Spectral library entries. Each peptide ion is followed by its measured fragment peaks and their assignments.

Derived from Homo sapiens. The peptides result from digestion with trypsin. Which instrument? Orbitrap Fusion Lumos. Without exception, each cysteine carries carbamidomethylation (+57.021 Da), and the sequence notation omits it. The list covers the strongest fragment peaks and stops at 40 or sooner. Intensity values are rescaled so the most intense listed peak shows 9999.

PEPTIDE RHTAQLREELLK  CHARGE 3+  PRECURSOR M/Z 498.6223
(561.295 9999) "b9²⁺"
(617.838 8183) "b10²⁺"
(674.379 5927) "b11²⁺"
(660.382 5615) "y11-H2O²⁺"
(147.113 2983) "y1"
(603.840 2971)
(130.087 2199) "y1-NH3"
(129.103 1974) "y1-H2O"
(547.298 1700)
(683.387 1439)
(552.783 1163) "b9-NH3²⁺"
(493.284 969) "prec-NH3³⁺ 13C"
(617.345 823)
(492.949 806) "prec-NH3³⁺"
(260.197 798) "y2"
(374.533 720)
(682.893 718)
(157.109 560)
(609.325 552) "b10-NH3²⁺"
(651.869 521)
(496.775 431) "b8²⁺"
(595.832 394)
(432.252 308) "b7²⁺"
(488.260 255) "b8-NH3²⁺"
(482.776 245)
(539.285 238)
(235.119 212)
(466.253 211) "b4"
(492.620 193) "prec-H2O³⁺"
(110.072 184) "immonium H"
(297.660 180) "b5²⁺"
(373.282 178) "y3"
(718.411 176)
(423.739 166) "b7-NH3²⁺"
(198.111 149) "b3²⁺"
(412.227 139)
(294.168 134) "b2"
(242.187 131) "y2-H2O"
(1104.560 126) "b9-NH3"
(365.200 113)
How sure: 0.99

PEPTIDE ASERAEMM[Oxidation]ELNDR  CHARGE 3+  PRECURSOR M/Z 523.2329
(517.271 9999) "y4"
(646.317 9758) "y5"
(404.188 9142) "y3"
(644.302 8585) "b6"
(505.854 8327)
(775.342 8090) "b7"
(301.058 7395)
(748.827 7137) "y12²⁺"
(502.237 6306)
(303.056 6002)
(175.119 5819) "y1"
(717.332 4174) "y12-CH4SO²⁺ 13C"
(299.062 3490)
(716.829 3467) "y12-CH4SO²⁺"
(300.061 3415)
(348.973 3240)
(449.864 3201)
(419.034 3147)
(577.935 3070)
(501.901 3053) "prec-CH4SO³⁺"
(496.228 3020)
(796.458 2882)
(350.176 2783)
(559.923 2751)
(640.299 2716)
(729.352 2581) "y6-CH4SO"
(1168.385 2464)
(333.168 2421)
(417.037 2400)
(665.294 2344)
(1007.561 2331)
(656.307 2248)
(415.693 2057)
(158.574 1976)
(151.042 1969)
(169.052 1964)
(415.874 1936)
(242.895 1921)
(150.044 1920)
(158.477 1859)
How sure: 0.98

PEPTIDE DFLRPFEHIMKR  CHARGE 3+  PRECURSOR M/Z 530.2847
(434.255 9999) "y3"
(905.454 8222) "b7"
(416.880 8090)
(547.340 7706) "y4"
(235.108 7372) "a2"
(663.879 7021) "y10²⁺"
(175.119 6231) "y1"
(110.072 5222) "immonium H"
(521.760 4300) "b8²⁺"
(491.944 4108) "y11³⁺"
(148.103 3818)
(148.132 3708)
(684.399 3392) "y5"
(342.703 3066) "y5²⁺"
(508.266 2781)
(129.102 2681)
(524.946 2533) "prec-NH3³⁺ 13C"
(434.892 2481)
(148.095 2079)
(877.458 2060) "a7"
(148.140 2057)
(340.903 1980)
(390.863 1896)
(1042.518 1896) "b8"
(303.214 1794) "y2"
(565.912 1776)
(507.760 1604)
(322.893 1596)
(413.882 1560)
(607.336 1510) "y9²⁺"
(472.845 1506)
(524.615 1477) "prec-NH3³⁺"
(415.881 1456)
(548.906 1451)
(484.851 1436)
(398.869 1396)
(578.807 1320)
(148.061 1307)
(148.149 1285)
(263.102 1177) "b2"
How sure: 0.99